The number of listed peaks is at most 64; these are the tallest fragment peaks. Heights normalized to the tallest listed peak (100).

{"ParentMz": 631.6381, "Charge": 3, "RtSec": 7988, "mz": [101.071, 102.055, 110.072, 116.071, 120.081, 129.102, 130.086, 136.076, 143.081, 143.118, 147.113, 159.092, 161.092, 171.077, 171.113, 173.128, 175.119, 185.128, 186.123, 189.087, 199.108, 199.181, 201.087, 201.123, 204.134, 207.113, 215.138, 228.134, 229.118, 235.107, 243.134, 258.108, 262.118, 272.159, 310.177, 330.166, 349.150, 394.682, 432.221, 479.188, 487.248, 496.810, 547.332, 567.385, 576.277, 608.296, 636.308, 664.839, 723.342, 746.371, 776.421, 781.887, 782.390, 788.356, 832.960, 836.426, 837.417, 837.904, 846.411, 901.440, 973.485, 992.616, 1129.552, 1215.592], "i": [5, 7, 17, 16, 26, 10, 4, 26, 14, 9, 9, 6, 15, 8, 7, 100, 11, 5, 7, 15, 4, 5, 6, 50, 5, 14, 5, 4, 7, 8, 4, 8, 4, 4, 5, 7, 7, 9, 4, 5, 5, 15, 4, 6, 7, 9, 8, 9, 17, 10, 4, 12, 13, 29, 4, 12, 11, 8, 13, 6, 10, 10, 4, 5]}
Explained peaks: y1 = 175.12, y4 = 432.22, y6 = 636.31, y7 = 723.34, y8 = 836.43, y9 = 973.49, y9 2+ = 487.25, y11 = 1215.59, y11 2+ = 608.30, y12 2+ = 664.84, y13 2+ = 746.37, y14 2+ = 781.89, y15 2+ = 846.41, b2 = 201.12, b3 = 330.17, y15-NH3 2+ = 837.90, b8-H2O = 901.44, a2 = 173.13, int EA = 201.09, int AY-CO = 207.11, int LE-CO = 215.14, int LN = 228.13, int AY = 235.11, int LE = 243.13, int GAE = 258.11, int GFG = 262.12, int SGFG = 349.15, imm. Q = 101.07, imm. E = 102.06, imm. H = 110.07, imm. F = 120.08, imm. Y = 136.08, y14 2+ 13C = 782.39
Match: SLEAYLNQHLSGFGAER at M+1
Posterior probability: 90%
Other contenders: none
Modified residues: none; Calculated monoisotopic mass: 1890.9224 Da; Protein match: Acyl-CoA dehydrogenase family member 11 (ACAD11, Q709F0); Residues: 24-40; Organism: Homo sapiens

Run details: Sample organism: Homo sapiens. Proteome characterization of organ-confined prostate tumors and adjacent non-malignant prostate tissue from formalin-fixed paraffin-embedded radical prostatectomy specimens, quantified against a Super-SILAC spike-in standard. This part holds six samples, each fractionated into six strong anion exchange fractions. The enzyme used for digestion was trypsin. Precursors were fragmented using HCD.